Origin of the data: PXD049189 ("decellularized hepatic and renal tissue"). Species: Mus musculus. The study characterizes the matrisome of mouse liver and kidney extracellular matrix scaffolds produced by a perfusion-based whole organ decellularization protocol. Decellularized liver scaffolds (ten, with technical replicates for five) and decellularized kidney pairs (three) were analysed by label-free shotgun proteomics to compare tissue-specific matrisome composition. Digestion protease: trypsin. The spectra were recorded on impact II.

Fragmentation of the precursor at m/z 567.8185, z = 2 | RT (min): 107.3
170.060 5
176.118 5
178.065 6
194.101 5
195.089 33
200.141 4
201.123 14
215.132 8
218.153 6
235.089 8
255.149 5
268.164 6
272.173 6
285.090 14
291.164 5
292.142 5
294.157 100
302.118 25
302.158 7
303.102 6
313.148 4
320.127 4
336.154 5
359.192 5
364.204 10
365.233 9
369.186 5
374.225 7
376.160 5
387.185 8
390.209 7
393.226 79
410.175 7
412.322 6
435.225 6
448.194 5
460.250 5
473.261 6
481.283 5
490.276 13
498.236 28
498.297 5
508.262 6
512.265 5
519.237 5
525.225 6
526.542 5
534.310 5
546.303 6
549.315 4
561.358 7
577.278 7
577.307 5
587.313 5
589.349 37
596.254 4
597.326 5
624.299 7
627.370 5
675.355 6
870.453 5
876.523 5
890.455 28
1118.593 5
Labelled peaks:
b2: 195.089
b3: 294.157
b4: 393.226
b5: 490.276
b6: 589.349
b8: 890.455
a4: 365.233
int. PVWD: 498.236
Suggested sequence: GHVVPVWDIL
Estimated confidence: 0.95
Mods: none
Molecular formula: C55H83N13O13
Theoretical neutral mass: 1133.6233 Da
Precursor mass error: -0.8 ppm
Explained intensity: 48%
Protein: Epiplakin (Eppk1, Q8R0W0)
Protein positions: 6136-6145
Measured neutral mass: 1133.622 Da